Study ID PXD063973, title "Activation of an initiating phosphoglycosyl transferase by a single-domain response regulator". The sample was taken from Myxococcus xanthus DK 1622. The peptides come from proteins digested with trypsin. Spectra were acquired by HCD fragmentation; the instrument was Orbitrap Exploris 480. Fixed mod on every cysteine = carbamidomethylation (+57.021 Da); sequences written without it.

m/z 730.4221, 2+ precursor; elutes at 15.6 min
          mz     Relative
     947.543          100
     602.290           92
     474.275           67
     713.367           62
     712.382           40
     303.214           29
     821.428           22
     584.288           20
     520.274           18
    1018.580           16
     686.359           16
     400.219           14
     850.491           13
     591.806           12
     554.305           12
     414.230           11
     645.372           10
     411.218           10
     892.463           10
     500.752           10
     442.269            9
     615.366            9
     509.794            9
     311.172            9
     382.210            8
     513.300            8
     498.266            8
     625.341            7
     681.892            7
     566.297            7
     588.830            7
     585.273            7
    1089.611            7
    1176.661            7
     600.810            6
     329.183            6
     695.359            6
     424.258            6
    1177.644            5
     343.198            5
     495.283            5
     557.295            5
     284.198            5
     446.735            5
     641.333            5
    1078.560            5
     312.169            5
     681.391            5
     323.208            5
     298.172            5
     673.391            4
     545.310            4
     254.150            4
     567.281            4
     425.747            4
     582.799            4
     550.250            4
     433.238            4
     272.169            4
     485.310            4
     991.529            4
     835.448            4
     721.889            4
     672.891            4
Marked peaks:
y2 +RP: 272.17
y5 +PAN: 554.31
y6 +A: 625.34
y8 +PK: 850.49
y8 2+: 425.75
y9 +P: 947.54
y9 2+: 474.28
y10 +A: 1018.58
y10 2+: 509.79
y11 +A: 1089.61
y11 2+: 545.31
y12 +S: 1176.66
y12 2+: 588.83
y13 2+ +L: 645.37
b3 +VAL: 284.20
b5 +SA: 442.27
b6 +A: 513.30
b14 2+: 672.89
b5-H2O: 424.26
a6: 485.31
internal PPK: 323.21
internal ALSA: 343.20
b14 2+ 13C: 673.39
Proposed peptide: VALSAAPPKAPANRP (prob. 99%)
Mods: none
Calculated mass: 1458.8307 Da
Error: -0.7 ppm
Share of listed intensity explained: 38%
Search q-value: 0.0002
Specificity: one end was not made by the enzyme
Stretches of unproven order: V1-A2, P8-K9, P11-N13